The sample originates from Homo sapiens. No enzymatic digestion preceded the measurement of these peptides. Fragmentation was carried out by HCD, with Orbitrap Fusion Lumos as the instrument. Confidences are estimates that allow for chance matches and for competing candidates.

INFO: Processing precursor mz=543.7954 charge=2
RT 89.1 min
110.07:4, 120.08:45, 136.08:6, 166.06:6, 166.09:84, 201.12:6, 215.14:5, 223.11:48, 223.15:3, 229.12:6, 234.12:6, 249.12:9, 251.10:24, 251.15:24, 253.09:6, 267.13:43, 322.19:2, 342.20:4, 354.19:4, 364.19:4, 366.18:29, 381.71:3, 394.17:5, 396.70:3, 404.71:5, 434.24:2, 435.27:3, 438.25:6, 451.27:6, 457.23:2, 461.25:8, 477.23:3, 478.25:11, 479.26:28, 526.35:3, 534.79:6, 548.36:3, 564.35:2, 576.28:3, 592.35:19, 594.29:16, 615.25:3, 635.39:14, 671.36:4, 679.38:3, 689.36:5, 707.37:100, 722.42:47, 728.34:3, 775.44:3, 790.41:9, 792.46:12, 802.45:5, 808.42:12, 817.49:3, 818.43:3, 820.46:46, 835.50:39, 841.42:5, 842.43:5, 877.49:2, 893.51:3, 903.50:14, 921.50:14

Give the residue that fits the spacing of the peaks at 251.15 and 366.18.
The step is 115.03; aspartate (D) has residue mass 115.03 and matches it.

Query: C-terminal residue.
F, that is, phenylalanine.

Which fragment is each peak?
707.37	b6
166.09	y1
820.46	b7
120.08	F immonium
267.13	y2
366.18	b3
479.26	b4
251.15	b2
592.35	b5
921.50	b8
903.50	b8-18
792.46	a7
478.25	y8-18^2
249.12	y2-18
461.25	b8^2
451.27	a4
201.12	int(DI-28)
253.09	int(HD)
534.79	precursor-18^2
229.12	int(DI)
689.36	b6-18
802.45	b7-18
215.14	int(LT)
342.20	int(DIL)
110.07	H immonium
354.19	b6^2
477.23	y4-18
679.38	a6
223.15	a2
818.43	y7-18
893.51	a8
457.23	int(DILD)
564.35	a5

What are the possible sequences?
IHDILDLTF
Confidence: near certain, 99%
Runners-up: n/a
Probably mixed in: SYLSSILRF (2+), giving b2 251.10, y2 322.19, b3 364.19, y3 435.27, y4 548.36, y5 635.39, y6 722.42, y7 835.50